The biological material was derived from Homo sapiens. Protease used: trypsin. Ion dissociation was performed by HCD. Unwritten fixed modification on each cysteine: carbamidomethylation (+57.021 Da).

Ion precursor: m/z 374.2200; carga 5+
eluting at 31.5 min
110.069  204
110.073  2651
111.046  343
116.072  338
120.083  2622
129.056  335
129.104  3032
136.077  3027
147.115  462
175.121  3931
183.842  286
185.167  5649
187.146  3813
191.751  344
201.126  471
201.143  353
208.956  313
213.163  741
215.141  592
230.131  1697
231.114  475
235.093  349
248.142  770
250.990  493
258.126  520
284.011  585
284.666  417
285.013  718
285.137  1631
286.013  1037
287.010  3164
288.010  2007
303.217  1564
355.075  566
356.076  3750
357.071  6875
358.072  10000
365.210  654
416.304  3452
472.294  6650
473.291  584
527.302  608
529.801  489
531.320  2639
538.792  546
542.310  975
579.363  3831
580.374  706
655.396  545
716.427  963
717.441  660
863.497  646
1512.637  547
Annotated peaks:
ion	m/z
y1 +R	175.121
y2 +K	303.217
y3 +L	416.304
y4 +Y	579.363
y5 +H	716.427
y6 +F	863.497
b2 +LV	213.163
a2	185.167
int LQRE	527.302
int QREK	542.310
imm. H	110.073
imm. F	120.083
imm. Y	136.077
Best match: LVLQREKHFHYLKR
Certainty: fairly confident, 90%
Mods: none
Molecular formula: C87H139N27O19
Calculated mass: 1866.0741 Da
Matched intensity: 34%
Backbone bonds with an ion: 7 of 13
Organism: Homo sapiens
Precursor neutral mass: 1866.064 Da
Stretches of unproven order: L1-V2, L3-H8